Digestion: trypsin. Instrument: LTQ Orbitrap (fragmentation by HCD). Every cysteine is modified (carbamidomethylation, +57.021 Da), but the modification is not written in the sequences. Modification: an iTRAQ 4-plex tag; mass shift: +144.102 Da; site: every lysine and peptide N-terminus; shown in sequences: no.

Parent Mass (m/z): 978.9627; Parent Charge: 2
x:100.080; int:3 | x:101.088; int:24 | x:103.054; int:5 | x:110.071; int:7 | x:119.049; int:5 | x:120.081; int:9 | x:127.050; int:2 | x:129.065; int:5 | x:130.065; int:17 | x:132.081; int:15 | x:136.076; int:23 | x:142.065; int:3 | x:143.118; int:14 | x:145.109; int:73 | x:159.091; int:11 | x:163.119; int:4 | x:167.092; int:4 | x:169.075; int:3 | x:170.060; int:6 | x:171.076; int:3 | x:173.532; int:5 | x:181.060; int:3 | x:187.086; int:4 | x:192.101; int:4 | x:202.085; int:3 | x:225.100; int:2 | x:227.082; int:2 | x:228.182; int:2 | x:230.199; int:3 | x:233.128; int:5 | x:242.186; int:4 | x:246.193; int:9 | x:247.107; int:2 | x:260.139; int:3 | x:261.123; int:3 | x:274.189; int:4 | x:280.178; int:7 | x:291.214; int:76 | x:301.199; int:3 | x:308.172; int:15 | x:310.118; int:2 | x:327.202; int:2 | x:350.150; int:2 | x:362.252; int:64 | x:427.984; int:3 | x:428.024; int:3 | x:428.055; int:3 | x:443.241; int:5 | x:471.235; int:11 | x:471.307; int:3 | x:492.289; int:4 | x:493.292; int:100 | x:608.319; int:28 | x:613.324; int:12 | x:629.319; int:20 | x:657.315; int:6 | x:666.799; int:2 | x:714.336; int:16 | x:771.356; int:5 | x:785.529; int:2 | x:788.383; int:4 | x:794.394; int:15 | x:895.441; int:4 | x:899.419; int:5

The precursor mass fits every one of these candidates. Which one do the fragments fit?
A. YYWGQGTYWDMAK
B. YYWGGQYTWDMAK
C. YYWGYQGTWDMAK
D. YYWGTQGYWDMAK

Option B. b and y ions with a match: 10 for A, 12 for B, 10 for C and 9 for D.

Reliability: 99%
Peak identities:
ion	m/z
y(3)	493.292
y(1)	291.214
intact tag	145.109
y(2)	362.252
y(4)	608.319
imm. Y	136.076
a(3)	629.319
b(4)	714.336
b(1)	308.172
y(5)	794.394
imm. W	159.091
b(2)	471.235
a(1)	280.178
b(3)	657.315
b(5)	771.356
a(2)	443.241
b(6)	899.419
y(6)	895.441
y(1)-NH3	274.189
int YW	350.150